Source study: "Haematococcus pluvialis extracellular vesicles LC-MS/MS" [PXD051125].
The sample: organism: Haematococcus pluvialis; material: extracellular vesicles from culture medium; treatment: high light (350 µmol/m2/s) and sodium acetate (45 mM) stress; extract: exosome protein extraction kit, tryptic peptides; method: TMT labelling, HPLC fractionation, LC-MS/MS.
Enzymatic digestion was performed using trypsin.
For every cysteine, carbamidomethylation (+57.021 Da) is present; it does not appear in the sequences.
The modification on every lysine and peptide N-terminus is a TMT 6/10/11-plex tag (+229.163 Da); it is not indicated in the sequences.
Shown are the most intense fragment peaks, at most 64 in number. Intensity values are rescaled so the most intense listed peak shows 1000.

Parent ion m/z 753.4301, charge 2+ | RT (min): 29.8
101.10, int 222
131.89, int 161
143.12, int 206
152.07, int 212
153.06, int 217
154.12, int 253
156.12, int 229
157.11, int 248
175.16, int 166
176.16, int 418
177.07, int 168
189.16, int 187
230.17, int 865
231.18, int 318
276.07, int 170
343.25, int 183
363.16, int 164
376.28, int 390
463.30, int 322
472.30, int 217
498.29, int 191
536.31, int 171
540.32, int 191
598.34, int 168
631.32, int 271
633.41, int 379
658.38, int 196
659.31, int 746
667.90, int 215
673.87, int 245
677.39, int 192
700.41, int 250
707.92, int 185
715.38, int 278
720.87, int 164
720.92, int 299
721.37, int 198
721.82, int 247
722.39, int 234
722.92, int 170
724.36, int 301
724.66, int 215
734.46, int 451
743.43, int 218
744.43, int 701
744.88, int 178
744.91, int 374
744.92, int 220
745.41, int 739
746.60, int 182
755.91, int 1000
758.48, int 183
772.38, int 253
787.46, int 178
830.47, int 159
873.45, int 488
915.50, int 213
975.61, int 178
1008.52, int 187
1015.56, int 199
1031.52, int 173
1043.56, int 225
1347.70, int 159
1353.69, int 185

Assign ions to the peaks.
{"376.28": "y1", "463.30": "y2", "633.41": "y4", "734.46": "y5", "975.61": "y7", "659.31": "b4", "873.45": "b6", "1043.56": "b8", "1015.56": "a8", "744.43": "precursor-H2O 2+", "744.92": "precursor-NH3 2+", "230.17": "whole tag"}

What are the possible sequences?
N[+0.9840]GEQITGLSK (highly likely, 95%)

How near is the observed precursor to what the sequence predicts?
Calculated m/z: 753.4324; error: -3.1 ppm.